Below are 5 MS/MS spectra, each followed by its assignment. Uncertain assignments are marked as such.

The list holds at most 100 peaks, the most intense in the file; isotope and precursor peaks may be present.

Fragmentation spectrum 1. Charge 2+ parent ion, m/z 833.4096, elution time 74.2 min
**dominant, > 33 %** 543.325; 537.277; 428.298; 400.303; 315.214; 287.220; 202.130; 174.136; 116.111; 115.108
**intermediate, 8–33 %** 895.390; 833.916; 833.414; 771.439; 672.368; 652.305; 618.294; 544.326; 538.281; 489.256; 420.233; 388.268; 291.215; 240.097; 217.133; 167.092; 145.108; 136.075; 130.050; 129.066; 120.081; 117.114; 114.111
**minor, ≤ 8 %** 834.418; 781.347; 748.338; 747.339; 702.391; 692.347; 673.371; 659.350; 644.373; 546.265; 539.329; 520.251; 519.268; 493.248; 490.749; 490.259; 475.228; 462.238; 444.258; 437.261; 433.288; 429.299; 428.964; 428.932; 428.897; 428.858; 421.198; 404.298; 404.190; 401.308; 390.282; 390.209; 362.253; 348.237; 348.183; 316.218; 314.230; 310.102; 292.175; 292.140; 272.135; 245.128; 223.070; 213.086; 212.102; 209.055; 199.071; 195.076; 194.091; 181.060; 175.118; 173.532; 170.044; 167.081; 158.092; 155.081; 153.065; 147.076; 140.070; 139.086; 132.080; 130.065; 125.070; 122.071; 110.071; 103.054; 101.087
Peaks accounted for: 175.118 = y1 +R, 390.209 = y3 +TN, 537.277 = y4 +F, 652.305 = y5 +D, 781.347 = y6 +Q[Deamidated], 895.390 = y7 +N, 202.130 = b1 +[iTRAQ4plex]-G, 315.214 = b2 +L, 428.298 = b3 +I, 543.325 = b4 +D, 672.368 = b5 +E, 771.439 = b6 +V, 158.092 = y1-NH3, 272.135 = y2-NH3, 519.268 = y4-H2O, 520.251 = y4-NH3, 174.136 = a1, 287.220 = a2, 400.303 = a3, 644.373 = a5, 833.414 = precursor^2+, 120.081 = F immonium, 145.108 = tag ion, 114.111 = tag reporter, 115.108 = tag reporter, 116.111 = tag reporter, 117.114 = tag reporter, 316.218 = b2 M+1, 401.308 = a3 M+1, 538.281 = y4 M+1, 544.326 = b4 M+1, 673.371 = b5 M+1, 833.916 = precursor^2+ M+1, 834.418 = precursor^2+ M+2
First choice: [iTRAQ4plex]-GLIDEVNQ[Deamidated]DFTNR
Confidence in the match: 95%
Protein: Fibrinogen alpha chain (FGA, P02671)

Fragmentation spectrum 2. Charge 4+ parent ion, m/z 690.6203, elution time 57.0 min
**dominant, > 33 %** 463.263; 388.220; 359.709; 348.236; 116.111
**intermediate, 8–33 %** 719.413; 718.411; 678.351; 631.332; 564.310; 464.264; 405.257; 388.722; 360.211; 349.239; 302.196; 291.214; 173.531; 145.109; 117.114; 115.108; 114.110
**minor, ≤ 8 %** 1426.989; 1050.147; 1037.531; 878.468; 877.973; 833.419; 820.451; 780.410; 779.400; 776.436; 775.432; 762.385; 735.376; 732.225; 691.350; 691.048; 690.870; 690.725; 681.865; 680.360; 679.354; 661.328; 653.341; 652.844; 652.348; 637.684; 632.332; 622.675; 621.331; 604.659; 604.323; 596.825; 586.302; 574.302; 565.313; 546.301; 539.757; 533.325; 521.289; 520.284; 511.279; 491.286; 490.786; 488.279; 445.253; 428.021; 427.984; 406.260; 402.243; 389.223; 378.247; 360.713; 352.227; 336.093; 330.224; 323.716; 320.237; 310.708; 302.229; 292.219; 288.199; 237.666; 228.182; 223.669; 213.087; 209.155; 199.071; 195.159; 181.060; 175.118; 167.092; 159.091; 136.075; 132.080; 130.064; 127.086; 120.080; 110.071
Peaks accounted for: 291.214 = y1 +K[iTRAQ4plex], 348.236 = y2 +G, 463.263 = y3 +D, 564.310 = y4 +T, 678.351 = y5 +N, 779.400 = y6 +T, 209.155 = b1^2+ +[iTRAQ4plex]-K[iTRAQ4plex], 302.196 = b2^2+ +W, 775.432 = b3 +D[Carbamidomethyl], 388.220 = b3^2+, 718.411 = b7^2+, 820.451 = b9^2+ +GF, 604.323 = b11^3+ +GN, 330.224 = y2-H2O, 445.253 = y3-H2O, 546.301 = y4-H2O, 661.328 = y5-NH3, 120.080 = F immonium, 136.075 = Y immonium, 159.091 = W immonium, 145.109 = tag ion, 114.110 = tag reporter, 115.108 = tag reporter, 116.111 = tag reporter, 117.114 = tag reporter, 292.219 = y1 M+1, 349.239 = y2 M+1, 388.722 = b3^2+ M+1, 389.223 = b3^2+ M+2, 464.264 = y3 M+1, 565.313 = y4 M+1, 604.659 = b11^3+ M+1, 679.354 = y5 M+1, 680.360 = y5 M+2, 776.436 = b3 M+1, 780.410 = y6 M+1
First choice: [iTRAQ4plex]-K[iTRAQ4plex]WD[Carbamidomethyl]PYK[iTRAQ4plex]QGFGNVATNTDGK[iTRAQ4plex]
Confidence in the match: 70%
Close rivals: none of these (confidence 30%)

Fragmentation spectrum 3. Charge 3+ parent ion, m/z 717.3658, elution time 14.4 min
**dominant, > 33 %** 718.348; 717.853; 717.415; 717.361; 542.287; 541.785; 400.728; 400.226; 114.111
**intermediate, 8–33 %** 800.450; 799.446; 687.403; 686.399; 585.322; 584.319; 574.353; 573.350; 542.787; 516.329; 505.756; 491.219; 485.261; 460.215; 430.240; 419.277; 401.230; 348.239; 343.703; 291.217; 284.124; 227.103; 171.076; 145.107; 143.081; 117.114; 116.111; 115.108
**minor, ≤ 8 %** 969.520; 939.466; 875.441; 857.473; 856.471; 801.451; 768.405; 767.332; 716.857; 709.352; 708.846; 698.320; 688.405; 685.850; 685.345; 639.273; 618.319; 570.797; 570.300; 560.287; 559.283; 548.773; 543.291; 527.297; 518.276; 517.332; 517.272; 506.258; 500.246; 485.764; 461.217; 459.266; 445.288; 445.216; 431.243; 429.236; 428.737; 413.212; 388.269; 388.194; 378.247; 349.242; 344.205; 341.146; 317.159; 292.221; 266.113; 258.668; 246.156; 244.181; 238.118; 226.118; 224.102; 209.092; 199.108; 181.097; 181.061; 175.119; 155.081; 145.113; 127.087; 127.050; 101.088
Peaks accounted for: 291.217 = y1 +K[iTRAQ4plex], 348.239 = y2 +G, 419.277 = y3 +A, 516.329 = y4 +P, 258.668 = y4^2+, 573.350 = y5 +G, 686.399 = y6 +P[Oxidation], 343.703 = y6^2+, 799.446 = y7 +P[Oxidation], 856.471 = y8 +G, 428.737 = y8^2+, 969.520 = y9 +P[Oxidation], 485.261 = y9^2+, 541.785 = y10^2+ +P[Oxidation], 246.156 = b1 +[iTRAQ4plex]-T, 570.300 = b5, 127.087 = GP-CO internal, 143.081 = P[Oxidation]G-CO internal, 155.081 = GP internal, 171.076 = P[Oxidation]G internal, 199.108 = P[Oxidation]P[Oxidation]-CO internal, 226.118 = GPA internal, 227.103 = P[Oxidation]P[Oxidation] internal, 284.124 = GP[Oxidation]P[Oxidation] internal, 341.146 = GP[Oxidation]P[Oxidation]G internal, 114.111 = tag reporter, 115.108 = tag reporter, 116.111 = tag reporter, 117.114 = tag reporter, 292.221 = y1 M+1, 344.205 = y6^2+ M+1, 349.242 = y2 M+1, 429.236 = y8^2+ M+1, 485.764 = y9^2+ M+1, 517.332 = y4 M+1, 542.287 = y10^2+ M+1, 542.787 = y10^2+ M+2, 543.291 = y10^2+ M+3, 574.353 = y5 M+1, 687.403 = y6 M+1, 688.405 = y6 M+2, 800.450 = y7 M+1, 801.451 = y7 M+2, 857.473 = y8 M+1
First choice: [iTRAQ4plex]-TGPP[Oxidation]GPSGISGP[Oxidation]P[Oxidation]GP[Oxidation]P[Oxidation]GPAGK[iTRAQ4plex]
Confidence in the match: 55%
Close rivals: [iTRAQ4plex]-TGPP[Oxidation]GP[Oxidation]SGISGPP[Oxidation]GP[Oxidation]P[Oxidation]GPAGK[iTRAQ4plex] (confidence 5%); [iTRAQ4plex]-TGP[Oxidation]PGPSGISGP[Oxidation]P[Oxidation]GP[Oxidation]P[Oxidation]GPAGK[iTRAQ4plex] (confidence 5%); none of these (confidence 35%)

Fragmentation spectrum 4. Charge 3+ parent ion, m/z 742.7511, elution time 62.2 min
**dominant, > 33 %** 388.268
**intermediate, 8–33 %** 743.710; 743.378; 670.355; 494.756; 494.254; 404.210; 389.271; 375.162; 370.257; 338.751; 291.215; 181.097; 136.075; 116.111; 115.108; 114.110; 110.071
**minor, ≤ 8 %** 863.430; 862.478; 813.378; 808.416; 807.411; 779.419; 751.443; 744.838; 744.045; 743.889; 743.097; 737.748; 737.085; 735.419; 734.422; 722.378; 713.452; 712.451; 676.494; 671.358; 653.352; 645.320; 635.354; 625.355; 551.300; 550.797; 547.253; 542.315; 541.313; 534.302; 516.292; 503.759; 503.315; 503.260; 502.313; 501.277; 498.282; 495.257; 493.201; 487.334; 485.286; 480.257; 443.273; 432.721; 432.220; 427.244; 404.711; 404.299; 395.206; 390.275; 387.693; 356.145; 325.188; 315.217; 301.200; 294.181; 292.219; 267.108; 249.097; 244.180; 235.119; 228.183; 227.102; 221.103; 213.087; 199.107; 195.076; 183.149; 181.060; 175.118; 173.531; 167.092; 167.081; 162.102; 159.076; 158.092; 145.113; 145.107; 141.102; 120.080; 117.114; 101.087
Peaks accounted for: 291.215 = y1 +K[iTRAQ4plex], 388.268 = y2 +P, 502.313 = y3 +N, 712.451 = y5 +PL, 244.180 = b1 +[iTRAQ4plex]-V, 315.217 = b2 +A, 541.313 = b4 +PE, 670.355 = b5 +E, 807.411 = b6 +H, 404.210 = b6^2+, 494.254 = b8^2+ +PT[Dehydrated], 550.797 = b9^2+ +L, 722.378 = b12^2+ +LTE, 370.257 = y2-H2O, 485.286 = y3-NH3, 498.282 = y8-H2O^2+, 395.206 = b6-H2O^2+, 779.419 = a6, 737.085 = precursor-NH3^3+, 181.097 = PT[Dehydrated] internal, 199.107 = PE-CO internal, 227.102 = PE internal, 235.119 = HP internal, 249.097 = EH-H2O internal, 267.108 = EH internal, 294.181 = PT[Dehydrated]L internal, 325.188 = PLN internal, 356.145 = PEE internal, 110.071 = H immonium, 114.110 = tag reporter, 115.108 = tag reporter, 116.111 = tag reporter, 117.114 = tag reporter, 292.219 = y1 M+1, 389.271 = y2 M+1, 390.275 = y2 M+2, 404.711 = b6^2+ M+1, 494.756 = b8^2+ M+1, 495.257 = b8^2+ M+2, 503.315 = y3 M+1, 542.315 = b4 M+1, 551.300 = b9^2+ M+1, 671.358 = b5 M+1, 713.452 = y5 M+1, 808.416 = b6 M+1
First choice: [iTRAQ4plex]-VAPEEHPT[Dehydrated]LLTEAPLNPK[iTRAQ4plex]
Confidence in the match: 60%
Close rivals: [iTRAQ4plex]-VAPEEHPTLLTE[Dehydrated]APLNPK[iTRAQ4plex] (confidence 25%); none of these (confidence 15%)

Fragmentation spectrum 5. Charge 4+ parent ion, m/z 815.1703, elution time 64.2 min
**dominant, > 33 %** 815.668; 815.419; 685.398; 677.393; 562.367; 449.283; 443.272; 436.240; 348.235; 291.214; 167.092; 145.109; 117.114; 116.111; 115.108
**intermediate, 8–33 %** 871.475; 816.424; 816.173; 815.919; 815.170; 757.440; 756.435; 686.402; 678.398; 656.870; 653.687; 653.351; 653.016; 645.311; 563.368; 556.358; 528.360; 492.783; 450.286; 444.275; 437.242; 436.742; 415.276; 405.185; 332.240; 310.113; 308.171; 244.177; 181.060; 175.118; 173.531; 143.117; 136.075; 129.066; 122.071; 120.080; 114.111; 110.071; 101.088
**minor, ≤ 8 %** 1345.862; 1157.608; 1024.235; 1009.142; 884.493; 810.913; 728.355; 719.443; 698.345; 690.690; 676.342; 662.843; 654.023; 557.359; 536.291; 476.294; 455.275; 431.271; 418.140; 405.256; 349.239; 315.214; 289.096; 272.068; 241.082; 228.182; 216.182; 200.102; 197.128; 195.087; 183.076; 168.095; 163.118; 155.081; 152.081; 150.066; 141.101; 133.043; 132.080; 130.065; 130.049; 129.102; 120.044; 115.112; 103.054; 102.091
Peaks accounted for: 291.214 = y1 +K[iTRAQ4plex], 348.235 = y2 +G, 449.283 = y3 +T, 562.367 = y4 +I, 677.393 = y5 +D, 871.475 = y6 +H[Carbamidomethyl], 436.240 = y6^2+, 492.783 = y7^2+ +I, 656.870 = y10^2+ +TVQ, 653.016 = y14^3+, 244.177 = b1 +[iTRAQ4plex]-V, 315.214 = b2 +A, 443.272 = b3 +Q, 556.358 = b4 +L, 685.398 = b5 +E, 756.435 = b6 +A, 884.493 = b7 +Q, 431.271 = y3-H2O, 216.182 = a1, 415.276 = a3, 528.360 = a4, 810.913 = precursor-NH3^4+, 815.170 = precursor^4+, 200.102 = AQ internal, 289.096 = QC[Carbamidomethyl] internal, 308.171 = IH[Carbamidomethyl] internal, 310.113 = H[Carbamidomethyl]D internal, 418.140 = C[Carbamidomethyl]QE internal, 645.311 = PC[Carbamidomethyl]K[iTRAQ4plex]D internal, 110.071 = H immonium, 133.043 = C(cam) immonium, 145.109 = tag ion, 114.111 = tag reporter, 115.108 = tag reporter, 115.112 = tag reporter, 116.111 = tag reporter, 117.114 = tag reporter, 349.239 = y2 M+1, 436.742 = y6^2+ M+1, 437.242 = y6^2+ M+2, 444.275 = b3 M+1, 450.286 = y3 M+1, 557.359 = b4 M+1, 563.368 = y4 M+1, 653.351 = y14^3+ M+1, 653.687 = y14^3+ M+2, 654.023 = y14^3+ M+3, 678.398 = y5 M+1, 686.402 = b5 M+1, 757.440 = b6 M+1, 815.419 = precursor^4+ M+1, 815.668 = precursor^4+ M+2, 815.919 = precursor^4+ M+3
First choice: [iTRAQ4plex]-VAQLEAQC[Carbamidomethyl]QEPC[Carbamidomethyl]K[iTRAQ4plex]DTVQIH[Carbamidomethyl]DITGK[iTRAQ4plex]
Confidence in the match: 75%
Close rivals: none of these (confidence 25%)

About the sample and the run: Material from Homo sapiens was analysed. Conditions of this sample: material: brain vessel tissue; groups in itraq mix: control and three intracranial aneurysm subgroups (pooled). Protease: trypsin. Acquisition: HCD on LTQ Orbitrap.